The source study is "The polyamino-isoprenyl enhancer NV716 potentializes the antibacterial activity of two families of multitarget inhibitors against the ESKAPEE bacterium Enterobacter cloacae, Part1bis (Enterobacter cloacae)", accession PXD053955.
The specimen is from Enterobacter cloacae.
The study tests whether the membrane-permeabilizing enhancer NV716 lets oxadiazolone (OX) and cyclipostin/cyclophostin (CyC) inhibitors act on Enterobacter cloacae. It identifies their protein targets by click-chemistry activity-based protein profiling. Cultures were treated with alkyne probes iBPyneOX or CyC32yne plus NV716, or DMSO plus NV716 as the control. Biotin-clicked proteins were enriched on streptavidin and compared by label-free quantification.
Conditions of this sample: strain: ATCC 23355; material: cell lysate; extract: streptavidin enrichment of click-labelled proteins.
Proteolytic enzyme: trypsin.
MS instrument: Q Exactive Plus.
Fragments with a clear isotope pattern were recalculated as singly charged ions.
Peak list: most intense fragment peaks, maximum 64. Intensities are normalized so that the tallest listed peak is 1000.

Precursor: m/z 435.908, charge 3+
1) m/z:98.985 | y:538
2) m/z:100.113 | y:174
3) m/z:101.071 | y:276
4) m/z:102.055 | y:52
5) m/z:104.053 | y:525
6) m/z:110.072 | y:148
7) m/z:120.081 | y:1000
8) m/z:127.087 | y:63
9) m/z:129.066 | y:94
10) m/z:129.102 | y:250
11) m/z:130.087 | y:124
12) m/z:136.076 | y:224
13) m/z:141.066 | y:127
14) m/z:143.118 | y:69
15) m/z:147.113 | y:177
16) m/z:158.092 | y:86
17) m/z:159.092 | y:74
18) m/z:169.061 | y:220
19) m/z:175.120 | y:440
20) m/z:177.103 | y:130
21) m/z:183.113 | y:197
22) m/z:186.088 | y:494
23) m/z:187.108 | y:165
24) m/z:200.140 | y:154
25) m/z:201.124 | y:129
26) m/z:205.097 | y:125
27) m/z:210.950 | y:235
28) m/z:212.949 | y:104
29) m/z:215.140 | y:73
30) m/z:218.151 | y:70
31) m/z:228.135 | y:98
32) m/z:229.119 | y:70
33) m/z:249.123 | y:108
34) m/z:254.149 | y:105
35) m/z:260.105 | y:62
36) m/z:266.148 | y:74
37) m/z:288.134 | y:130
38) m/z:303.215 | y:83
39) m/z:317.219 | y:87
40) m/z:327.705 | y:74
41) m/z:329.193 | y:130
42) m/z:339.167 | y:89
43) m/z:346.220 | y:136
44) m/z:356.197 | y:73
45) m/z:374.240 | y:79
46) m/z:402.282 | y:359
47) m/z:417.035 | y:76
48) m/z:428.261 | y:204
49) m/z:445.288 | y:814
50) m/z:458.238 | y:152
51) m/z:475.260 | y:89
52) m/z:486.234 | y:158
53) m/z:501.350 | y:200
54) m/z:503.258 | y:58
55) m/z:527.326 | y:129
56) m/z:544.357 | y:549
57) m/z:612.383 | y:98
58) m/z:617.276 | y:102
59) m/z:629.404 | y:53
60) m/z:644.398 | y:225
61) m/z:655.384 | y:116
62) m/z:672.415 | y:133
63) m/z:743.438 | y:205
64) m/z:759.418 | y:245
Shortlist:
1. ANIGFMQVVK[Carbamyl]R (prob. 90%)
Modifications: carbamylation on K10; Matched intensity: 53%; Cleavages seen: 8 of 10; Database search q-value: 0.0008; Residues whose order the peaks leave open: A1-N2, I3-G4
Annotation: 175.120 y1; 346.220 y2; 445.288 y3; 544.357 y4; 672.415 y5; 186.088 b2; 356.197 b4; 503.258 b5; 329.193 y2-NH3; 428.261 y3-NH3; 527.326 y4-NH3; 655.384 y5-NH3; 169.061 b2-NH3; 339.167 b4-NH3; 486.234 b5-NH3; 617.276 b6-NH3; 158.092 a2; 177.103 int GF-CO; 200.140 int NI-CO; 205.097 int GF; 228.135 int NI; 260.105 int MQ; 101.071 immonium Q; 104.053 immonium M; 120.081 immonium F